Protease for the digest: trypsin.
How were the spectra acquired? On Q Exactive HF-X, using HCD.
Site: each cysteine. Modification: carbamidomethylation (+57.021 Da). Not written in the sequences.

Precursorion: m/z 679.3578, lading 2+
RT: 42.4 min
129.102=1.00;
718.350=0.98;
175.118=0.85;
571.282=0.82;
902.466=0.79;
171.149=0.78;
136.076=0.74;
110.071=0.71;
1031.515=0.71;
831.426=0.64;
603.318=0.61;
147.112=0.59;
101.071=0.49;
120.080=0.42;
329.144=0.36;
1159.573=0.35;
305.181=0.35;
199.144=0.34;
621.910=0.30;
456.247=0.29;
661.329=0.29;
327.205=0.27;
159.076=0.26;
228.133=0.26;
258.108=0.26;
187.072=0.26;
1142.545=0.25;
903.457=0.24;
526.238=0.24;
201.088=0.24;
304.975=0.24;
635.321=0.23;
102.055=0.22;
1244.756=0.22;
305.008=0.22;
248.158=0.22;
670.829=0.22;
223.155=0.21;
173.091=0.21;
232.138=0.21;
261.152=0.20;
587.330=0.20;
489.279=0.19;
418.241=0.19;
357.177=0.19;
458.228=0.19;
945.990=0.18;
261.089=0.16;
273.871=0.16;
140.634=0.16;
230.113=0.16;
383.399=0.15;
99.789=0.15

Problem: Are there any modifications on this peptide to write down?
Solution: Yes: deamidation on Q4.

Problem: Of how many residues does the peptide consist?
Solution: Its length is 13 residues.

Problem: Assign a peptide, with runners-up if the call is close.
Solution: VVQQ(deam)ALDNASVGR
ID confidence: 99%

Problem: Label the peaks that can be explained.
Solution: y1 (175.118); y2 (232.138); y4 (418.241); y5 (489.279); y6 (603.318); y7 (718.350); y8 (831.426); y9 (902.466); y10 (1031.515); y11 (1159.573); b2 (199.144); b3 (327.205); b4 (456.247); y11-NH3 (1142.545); y11-H2O²⁺ (571.282); a2 (171.149); int(AS) (159.076); int(Q(deam)A-CO) (173.091); int(Q(deam)A) (201.088); int(VQ) (228.133); int(QQ(deam)-CO) (230.113); int(QQ(deam)) (258.108); int(QQ(deam)A) (329.144); int(VQQ(deam)) (357.177); imm. Q (101.071)

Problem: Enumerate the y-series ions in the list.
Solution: y1, y2, y4, y5, y6, y7, y8, y9, y10 and y11.

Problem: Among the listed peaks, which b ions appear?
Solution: b2, b3 and b4.

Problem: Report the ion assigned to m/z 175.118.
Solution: It is y1 at m/z 175.118: the last residue (R), charge 1+.

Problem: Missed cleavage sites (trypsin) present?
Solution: None present.